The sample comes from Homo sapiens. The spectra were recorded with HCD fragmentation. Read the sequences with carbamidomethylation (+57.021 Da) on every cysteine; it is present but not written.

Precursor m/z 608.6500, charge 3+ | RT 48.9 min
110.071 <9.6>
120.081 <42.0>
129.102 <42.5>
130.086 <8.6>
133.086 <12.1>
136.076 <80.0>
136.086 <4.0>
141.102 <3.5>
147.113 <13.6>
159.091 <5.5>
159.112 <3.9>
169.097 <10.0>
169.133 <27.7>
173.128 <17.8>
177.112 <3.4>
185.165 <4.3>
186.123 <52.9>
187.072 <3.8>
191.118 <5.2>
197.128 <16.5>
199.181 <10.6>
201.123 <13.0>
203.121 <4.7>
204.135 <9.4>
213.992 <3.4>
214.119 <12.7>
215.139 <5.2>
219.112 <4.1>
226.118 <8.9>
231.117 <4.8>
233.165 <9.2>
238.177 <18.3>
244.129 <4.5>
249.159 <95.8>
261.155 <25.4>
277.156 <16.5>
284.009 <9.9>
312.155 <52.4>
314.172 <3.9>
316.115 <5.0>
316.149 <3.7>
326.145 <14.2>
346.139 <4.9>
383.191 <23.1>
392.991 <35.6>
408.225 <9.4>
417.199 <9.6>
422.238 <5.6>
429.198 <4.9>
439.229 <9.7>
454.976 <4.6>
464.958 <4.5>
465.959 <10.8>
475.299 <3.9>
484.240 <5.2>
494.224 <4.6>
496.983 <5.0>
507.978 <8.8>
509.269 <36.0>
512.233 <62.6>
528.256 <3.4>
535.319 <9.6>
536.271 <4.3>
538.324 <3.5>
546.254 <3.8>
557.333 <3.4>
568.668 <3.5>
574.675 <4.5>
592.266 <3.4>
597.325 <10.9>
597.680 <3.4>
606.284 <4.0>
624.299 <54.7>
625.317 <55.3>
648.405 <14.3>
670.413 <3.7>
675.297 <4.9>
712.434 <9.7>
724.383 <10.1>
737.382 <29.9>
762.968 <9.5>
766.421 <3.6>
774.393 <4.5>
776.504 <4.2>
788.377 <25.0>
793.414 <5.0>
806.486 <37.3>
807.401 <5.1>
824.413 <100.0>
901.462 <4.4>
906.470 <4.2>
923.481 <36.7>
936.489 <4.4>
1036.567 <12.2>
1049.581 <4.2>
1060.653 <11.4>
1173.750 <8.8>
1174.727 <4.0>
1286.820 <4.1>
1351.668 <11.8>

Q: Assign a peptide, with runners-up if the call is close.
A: YIPVDAEIVSIDTFNK (0.99)

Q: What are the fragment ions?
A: 120.081 F immonium | 129.102 y1-H2O | 130.086 y1-NH3 | 136.076 Y immonium | 147.113 y1 | 169.133 int. PV-CO | 173.128 int. SI-CO | 187.072 int. DA | 197.128 int. PV | 201.123 int. SI | 244.129 y2-NH3 | 249.159 a2 | 261.155 y2 | 277.156 b2 | 312.155 int. PVD | 314.172 int. AEI | 316.115 int. DAE | 316.149 int. SID | 383.191 int. PVDA | 408.225 y3 | 417.199 int. SIDT | 429.198 int. DAEI | 509.269 y4 | 512.233 int. PVDAE | 606.284 y5-H2O | 624.299 y5 | 625.317 int. PVDAEI | 737.382 y6 | 774.393 y14 2+ | 788.377 b7 | 824.413 y7 | 901.462 b8 | 923.481 y8 | 1036.567 y9 | 1351.668 y12

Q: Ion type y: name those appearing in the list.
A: y1, y2, y3, y4, y5, y6, y7, y8, y9, y12 and y14.

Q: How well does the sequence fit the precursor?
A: With a calculated m/z of 608.6524, the error comes to -3.9 ppm.